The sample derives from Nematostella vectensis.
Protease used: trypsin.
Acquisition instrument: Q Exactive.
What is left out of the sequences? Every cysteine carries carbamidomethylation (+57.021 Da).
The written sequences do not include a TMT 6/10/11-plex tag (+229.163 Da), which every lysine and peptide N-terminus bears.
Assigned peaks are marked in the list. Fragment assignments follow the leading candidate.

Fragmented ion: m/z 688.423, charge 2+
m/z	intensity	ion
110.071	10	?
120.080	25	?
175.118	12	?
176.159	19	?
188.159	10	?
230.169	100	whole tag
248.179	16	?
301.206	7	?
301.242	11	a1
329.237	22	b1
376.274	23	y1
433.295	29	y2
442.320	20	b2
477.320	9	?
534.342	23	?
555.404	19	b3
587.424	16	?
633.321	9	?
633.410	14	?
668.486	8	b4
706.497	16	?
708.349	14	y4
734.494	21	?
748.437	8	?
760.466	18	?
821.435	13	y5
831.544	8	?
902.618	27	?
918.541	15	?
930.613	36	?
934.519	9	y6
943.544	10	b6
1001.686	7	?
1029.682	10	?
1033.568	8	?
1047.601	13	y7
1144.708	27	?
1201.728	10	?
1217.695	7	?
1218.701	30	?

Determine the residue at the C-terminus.
Lysine, written K.

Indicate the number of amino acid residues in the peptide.
Its length is 8 residues.

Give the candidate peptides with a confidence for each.
#1 VLLLCDGK, very high, 99%

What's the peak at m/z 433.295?
m/z 433.295 = y2; the last 2 residues (GK), charge 1+.